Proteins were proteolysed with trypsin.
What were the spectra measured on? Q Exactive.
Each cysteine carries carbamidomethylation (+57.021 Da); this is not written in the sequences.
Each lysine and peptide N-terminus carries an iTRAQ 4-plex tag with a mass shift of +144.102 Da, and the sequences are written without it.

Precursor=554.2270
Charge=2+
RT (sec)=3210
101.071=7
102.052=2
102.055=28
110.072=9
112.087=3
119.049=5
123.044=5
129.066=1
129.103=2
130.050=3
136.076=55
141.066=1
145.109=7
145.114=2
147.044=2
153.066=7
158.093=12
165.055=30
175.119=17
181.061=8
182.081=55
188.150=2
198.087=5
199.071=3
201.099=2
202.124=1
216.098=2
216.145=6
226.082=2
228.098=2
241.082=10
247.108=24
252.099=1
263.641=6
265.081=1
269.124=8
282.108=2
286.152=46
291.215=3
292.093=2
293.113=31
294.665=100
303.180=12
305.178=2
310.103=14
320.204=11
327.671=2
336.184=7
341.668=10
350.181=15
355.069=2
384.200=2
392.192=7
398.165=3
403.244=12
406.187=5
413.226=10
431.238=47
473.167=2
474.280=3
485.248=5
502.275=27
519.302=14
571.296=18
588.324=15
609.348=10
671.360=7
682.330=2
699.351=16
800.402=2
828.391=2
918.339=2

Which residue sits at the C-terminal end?
Y = tyrosine.

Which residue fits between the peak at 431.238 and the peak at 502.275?
The observed gap, 71.037, agrees with the residue mass of alanine (A), 71.037.

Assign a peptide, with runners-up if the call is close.
ASQAS[+79.9663]QEY (0.99)

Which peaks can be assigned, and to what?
{"101.07": "imm Q", "102.06": "imm E", "136.08": "imm Y", "145.11": "cleaved tag", "182.08": "y1", "188.15": "a1", "216.15": "b1", "293.11": "y2-18", "303.18": "b2", "403.24": "a3", "413.23": "b3-18", "431.24": "b3", "474.28": "a4", "485.25": "b4-17", "502.28": "b4", "571.30": "b5-98", "699.35": "b6-98", "828.39": "b7-98"}